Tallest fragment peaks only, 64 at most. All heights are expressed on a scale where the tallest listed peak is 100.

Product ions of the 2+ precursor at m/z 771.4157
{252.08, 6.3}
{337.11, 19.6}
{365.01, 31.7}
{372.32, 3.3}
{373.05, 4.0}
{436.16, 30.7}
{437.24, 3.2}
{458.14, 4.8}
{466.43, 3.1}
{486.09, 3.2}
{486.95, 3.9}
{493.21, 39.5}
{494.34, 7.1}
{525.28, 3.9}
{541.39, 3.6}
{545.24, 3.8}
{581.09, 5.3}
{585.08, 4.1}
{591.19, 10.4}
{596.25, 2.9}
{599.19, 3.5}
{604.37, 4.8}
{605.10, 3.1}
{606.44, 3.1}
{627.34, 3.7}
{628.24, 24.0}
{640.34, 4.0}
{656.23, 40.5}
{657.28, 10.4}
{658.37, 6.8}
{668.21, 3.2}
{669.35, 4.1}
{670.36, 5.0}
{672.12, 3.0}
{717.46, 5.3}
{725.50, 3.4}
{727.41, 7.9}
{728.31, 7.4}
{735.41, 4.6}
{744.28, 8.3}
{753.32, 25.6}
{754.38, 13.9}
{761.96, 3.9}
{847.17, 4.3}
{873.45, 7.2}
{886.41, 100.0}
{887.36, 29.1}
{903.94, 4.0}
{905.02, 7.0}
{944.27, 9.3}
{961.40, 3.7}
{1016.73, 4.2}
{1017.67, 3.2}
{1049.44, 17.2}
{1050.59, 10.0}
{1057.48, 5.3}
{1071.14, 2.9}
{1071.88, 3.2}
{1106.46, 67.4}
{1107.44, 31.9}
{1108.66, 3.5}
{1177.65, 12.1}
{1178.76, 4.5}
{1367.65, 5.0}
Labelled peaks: b3 at 252.08, a4 at 337.11, b4 at 365.01, b5 at 436.16, b5 13C at 437.24, y4-H2O at 458.14, b6 at 493.21, b6 13C at 494.34, y9++ at 525.28, y5 at 591.19, a7 at 628.24, b7 at 656.23, b7 13C at 657.28, b8-H2O at 735.41, b8 at 753.32, b8 13C at 754.38, y8 at 886.41, y8 13C at 887.36, y9 at 1049.44, y9 13C at 1050.59, y10 at 1106.46, y10 13C at 1107.44, y11 at 1177.65, y11 13C at 1178.76, b14 at 1367.65
Suggested sequence: [Delta:H(2)C(2)]-AGPLAGYPVVDMGIR
Estimated confidence: strong
Share of listed intensity explained: 76%; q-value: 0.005; Source protein: Elongation factor G (fusA, P0A6N0); Protein positions: 563-577; Species: Escherichia coli; Precursor neutral mass: 1540.817 Da

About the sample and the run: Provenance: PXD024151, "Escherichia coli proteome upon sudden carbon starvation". This one is from Escherichia coli. Conditions of this sample: material: cells. The digestion used trypsin. Run on LTQ Orbitrap Elite, fragmented with CID. Expect fragment mass errors of up to 0.5 m/z.